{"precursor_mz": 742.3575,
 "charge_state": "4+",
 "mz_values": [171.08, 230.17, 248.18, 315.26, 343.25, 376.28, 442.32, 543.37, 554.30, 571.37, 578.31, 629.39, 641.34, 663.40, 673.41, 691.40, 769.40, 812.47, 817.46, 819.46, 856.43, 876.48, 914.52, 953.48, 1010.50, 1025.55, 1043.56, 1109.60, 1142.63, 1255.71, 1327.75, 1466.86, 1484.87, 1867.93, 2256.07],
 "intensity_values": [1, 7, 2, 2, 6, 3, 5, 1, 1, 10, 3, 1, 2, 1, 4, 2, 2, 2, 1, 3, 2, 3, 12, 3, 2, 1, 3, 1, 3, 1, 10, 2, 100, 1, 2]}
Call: [TMT6plex]-GFSGLQGP[Oxidation]P[Oxidation]GP[Oxidation]P[Oxidation]GSP[Oxidation]GEQGPSGASGPAGPR
Probability: 35%
Measured neutral mass: 2965.401 Da
Ions assigned:
y6 554.30
y7 +S 641.34
y9 +GA 769.40
y10 +S 856.43
y11 +P 953.48
y12 +G 1010.50
b4 578.31
b5 +L 691.40
b6 +Q 819.46
b7 +G 876.48
a5 663.40
intact tag 230.17

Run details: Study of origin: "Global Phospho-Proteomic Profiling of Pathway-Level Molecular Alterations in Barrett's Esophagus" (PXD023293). The origin of the sample is Homo sapiens. Recorded for this sample: material: esophageal biopsy; multiplexed: Barrett's esophagus, paired adjacent normal and non-Barrett's control biopsies. The protease used was trypsin. Spectra from Q Exactive HF-X. Multiply charged fragments may be listed at their singly charged m/z, since the data were charge-deconvoluted.